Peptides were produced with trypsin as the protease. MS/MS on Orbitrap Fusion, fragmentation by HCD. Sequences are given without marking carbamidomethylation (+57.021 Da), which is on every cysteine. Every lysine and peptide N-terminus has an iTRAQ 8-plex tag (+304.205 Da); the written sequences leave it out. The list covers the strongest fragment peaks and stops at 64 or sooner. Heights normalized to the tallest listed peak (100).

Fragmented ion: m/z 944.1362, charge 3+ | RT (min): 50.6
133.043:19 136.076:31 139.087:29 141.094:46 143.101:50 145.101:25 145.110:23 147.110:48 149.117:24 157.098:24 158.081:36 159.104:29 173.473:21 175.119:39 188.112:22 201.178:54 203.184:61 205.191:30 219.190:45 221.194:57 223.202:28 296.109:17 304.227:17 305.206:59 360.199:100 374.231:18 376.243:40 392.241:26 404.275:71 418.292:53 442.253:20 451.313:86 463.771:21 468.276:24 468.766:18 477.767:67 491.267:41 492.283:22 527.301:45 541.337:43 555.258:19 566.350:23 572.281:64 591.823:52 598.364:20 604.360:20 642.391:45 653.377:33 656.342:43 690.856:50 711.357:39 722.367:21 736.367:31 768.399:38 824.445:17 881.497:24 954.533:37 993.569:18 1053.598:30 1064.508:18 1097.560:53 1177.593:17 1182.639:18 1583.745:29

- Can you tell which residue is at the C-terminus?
  It is lysine (K).

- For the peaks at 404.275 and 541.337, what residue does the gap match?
  Here the gap is 137.062, a match for histidine (H) with its residue mass of 137.059.

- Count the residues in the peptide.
  The peptide has 20 residues.

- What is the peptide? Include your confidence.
  VHTPSGAVEECYVSELDSDK, probability 99%

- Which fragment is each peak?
  imm(C(cam)) 133.043 | imm(Y) 136.076 | b1 404.275 | b6^2+ 442.253 | y1 451.313 | b7-H2O^2+ 468.766 | b7^2+ 477.767 | b8^2+ 527.301 | b2 541.337 | y2 566.350 | b9^2+ 591.823 | b3 642.391 | y3 653.377 | b10^2+ 656.342 | b11^2+ 736.367 | y4 768.399 | y5 881.497 | b7 954.533 | b8 1053.598 | y7 1097.560 | b9 1182.639

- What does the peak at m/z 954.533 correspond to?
  At m/z 954.533: b7, corresponding to the first 7 residues (VHTPSGA), charge 1+.

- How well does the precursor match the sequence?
  Computed m/z 944.1390, giving -3.0 ppm error.

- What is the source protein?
  Filamin C (FLNC, A0A8D0QL10), residues 2460 to 2479 (shared; other genes: 6).

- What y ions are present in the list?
  y1, y2, y3, y4, y5 and y7.